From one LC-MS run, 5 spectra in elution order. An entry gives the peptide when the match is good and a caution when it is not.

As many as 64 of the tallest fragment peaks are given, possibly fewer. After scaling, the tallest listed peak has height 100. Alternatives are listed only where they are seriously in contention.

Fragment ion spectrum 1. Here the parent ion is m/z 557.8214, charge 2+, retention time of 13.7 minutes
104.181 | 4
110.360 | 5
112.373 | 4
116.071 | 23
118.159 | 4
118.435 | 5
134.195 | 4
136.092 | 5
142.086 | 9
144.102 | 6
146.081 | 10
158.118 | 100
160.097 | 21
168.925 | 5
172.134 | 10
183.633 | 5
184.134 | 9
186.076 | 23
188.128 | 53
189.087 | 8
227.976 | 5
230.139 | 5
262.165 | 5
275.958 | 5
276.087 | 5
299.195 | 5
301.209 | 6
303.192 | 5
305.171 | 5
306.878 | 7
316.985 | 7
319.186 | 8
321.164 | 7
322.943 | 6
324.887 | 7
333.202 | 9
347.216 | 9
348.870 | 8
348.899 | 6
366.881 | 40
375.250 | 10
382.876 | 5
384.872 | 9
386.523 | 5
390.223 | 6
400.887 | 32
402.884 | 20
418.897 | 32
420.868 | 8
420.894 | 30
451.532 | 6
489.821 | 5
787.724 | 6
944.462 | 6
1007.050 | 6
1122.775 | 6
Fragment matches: no ion series assigned
Peptide candidates: unassigned

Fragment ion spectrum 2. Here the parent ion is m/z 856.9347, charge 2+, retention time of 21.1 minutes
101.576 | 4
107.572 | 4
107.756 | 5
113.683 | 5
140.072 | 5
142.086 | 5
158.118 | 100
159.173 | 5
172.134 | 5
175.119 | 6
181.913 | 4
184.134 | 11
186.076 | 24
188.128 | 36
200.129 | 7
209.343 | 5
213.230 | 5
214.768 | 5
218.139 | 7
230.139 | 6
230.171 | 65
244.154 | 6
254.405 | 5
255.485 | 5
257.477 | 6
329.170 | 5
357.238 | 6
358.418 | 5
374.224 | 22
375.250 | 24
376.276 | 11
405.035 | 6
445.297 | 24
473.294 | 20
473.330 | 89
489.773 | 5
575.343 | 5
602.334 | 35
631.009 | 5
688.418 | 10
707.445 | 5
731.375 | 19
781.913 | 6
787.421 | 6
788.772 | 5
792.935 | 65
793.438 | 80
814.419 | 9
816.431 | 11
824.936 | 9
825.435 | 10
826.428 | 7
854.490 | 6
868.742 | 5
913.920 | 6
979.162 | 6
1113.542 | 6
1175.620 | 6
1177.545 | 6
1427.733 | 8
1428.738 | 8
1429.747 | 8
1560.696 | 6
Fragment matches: 376.28 y1 +K[TMT6plex], 473.33 y2 +P, 688.42 y4 +SQ, 374.22 b2 +[TMT6plex]-GS, 473.29 b3 +V, 602.33 b4 +E, 731.38 b5 +E, 814.42 b6-CH4SO, 445.30 a3, 824.94 prec-CH4SO(2+), 230.17 cleaved tag, 825.44 prec-CH4SO(2+) 13C
Peptide candidates:
1) [TMT6plex]-GSVEEM[Oxidation]M[Oxidation]SQPK[TMT6plex] [99%]

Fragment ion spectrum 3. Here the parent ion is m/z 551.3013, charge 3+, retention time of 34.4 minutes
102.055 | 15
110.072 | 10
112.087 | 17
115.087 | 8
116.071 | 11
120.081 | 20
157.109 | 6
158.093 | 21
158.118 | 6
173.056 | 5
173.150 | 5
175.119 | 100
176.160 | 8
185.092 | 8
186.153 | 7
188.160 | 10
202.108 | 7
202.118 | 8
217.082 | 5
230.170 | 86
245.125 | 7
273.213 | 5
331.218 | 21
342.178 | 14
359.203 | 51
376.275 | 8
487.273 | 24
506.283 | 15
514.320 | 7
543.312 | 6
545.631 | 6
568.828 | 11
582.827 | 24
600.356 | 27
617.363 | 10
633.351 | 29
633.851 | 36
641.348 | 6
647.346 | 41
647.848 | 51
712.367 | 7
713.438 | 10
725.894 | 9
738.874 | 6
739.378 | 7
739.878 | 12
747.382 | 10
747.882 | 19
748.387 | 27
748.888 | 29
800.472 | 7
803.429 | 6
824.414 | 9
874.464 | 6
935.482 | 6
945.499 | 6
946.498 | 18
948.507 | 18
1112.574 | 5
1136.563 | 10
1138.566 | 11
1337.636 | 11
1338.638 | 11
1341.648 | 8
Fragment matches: no ion series assigned
Peptide candidates: not identified

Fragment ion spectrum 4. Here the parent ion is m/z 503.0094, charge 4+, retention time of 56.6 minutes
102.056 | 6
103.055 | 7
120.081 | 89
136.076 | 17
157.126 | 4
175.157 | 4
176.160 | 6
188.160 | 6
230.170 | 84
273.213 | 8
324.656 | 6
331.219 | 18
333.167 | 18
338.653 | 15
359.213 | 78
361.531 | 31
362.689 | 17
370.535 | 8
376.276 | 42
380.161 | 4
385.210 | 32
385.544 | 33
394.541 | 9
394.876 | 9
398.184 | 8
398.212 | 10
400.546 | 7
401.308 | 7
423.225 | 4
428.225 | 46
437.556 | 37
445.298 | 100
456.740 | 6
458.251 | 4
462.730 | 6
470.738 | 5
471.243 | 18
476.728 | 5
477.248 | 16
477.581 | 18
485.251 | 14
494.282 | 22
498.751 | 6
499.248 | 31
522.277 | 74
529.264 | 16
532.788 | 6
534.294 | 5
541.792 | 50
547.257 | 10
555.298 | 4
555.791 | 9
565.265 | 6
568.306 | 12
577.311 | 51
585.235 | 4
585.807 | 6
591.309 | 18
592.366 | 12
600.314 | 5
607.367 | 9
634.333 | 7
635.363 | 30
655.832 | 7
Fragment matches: no ion series assigned
Peptide candidates: not identified

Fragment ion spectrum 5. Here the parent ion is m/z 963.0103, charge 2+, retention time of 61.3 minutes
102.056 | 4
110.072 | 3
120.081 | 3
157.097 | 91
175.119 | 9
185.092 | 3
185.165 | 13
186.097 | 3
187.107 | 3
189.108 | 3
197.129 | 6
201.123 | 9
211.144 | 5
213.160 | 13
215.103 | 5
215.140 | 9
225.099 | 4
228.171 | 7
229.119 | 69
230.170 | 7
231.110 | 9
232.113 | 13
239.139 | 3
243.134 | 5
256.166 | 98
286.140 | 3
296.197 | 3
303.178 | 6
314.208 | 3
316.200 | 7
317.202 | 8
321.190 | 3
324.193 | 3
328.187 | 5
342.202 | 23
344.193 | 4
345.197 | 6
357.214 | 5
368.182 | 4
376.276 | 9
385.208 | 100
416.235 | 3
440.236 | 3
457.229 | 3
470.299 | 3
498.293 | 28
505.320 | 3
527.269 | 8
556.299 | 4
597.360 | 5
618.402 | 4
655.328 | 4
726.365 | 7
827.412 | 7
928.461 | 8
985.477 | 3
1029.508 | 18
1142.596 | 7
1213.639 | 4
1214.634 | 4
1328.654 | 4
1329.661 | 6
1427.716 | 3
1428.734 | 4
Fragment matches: no ion series assigned
Peptide candidates: no reliable match

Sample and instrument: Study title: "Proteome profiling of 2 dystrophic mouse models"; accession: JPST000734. Species of origin: Mus musculus. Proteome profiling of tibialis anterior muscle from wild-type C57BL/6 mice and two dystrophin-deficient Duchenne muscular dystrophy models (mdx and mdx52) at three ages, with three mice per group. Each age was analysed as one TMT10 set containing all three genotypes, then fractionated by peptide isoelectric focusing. Conditions of this sample: strain: C57BL/6 background; material: tibialis anterior muscle; health: mixed: healthy and Duchenne muscular dystrophy models; time: 16 weeks of age; multiplexed genotypes: wild type, mdx, mdx52 (3 mice each); fraction: IEF fraction 49. Cleaved with trypsin. Measured on Q Exactive (HCD).